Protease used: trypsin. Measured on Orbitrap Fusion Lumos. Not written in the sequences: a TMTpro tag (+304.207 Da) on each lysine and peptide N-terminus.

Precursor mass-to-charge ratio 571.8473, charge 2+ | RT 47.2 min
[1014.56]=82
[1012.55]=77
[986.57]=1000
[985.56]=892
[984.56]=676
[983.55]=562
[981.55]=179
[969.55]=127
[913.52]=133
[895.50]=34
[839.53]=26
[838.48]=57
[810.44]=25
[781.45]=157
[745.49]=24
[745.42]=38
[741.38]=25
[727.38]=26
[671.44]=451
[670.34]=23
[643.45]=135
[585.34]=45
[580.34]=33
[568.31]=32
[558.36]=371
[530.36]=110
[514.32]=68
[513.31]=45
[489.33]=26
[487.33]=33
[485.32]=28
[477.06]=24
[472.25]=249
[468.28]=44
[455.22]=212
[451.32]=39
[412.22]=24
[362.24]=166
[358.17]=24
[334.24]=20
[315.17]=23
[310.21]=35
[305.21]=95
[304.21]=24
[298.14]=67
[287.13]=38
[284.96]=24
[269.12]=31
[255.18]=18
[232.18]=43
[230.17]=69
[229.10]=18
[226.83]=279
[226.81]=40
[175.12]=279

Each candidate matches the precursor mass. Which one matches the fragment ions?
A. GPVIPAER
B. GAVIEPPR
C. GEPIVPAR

Answer A: GPVIPAER. Matched b and y ions stand at 8 for A, 3 for B and 3 for C.

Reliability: 98%
Peak annotations: 671.44 = b4 | 558.36 = b3 | 175.12 = y1 | 472.25 = y4 | 455.22 = y4-NH3 | 362.24 = b1 | 781.45 = y7 | 643.45 = a4 | 530.36 = a3 | 305.21 = whole tag | 298.14 = int(PAE) | 585.34 = y5 | 287.13 = y2-NH3 | 310.21 = int(PVI) | 568.31 = y5-NH3 | 839.53 = b6 | 358.17 = y3-NH3 | 334.24 = a1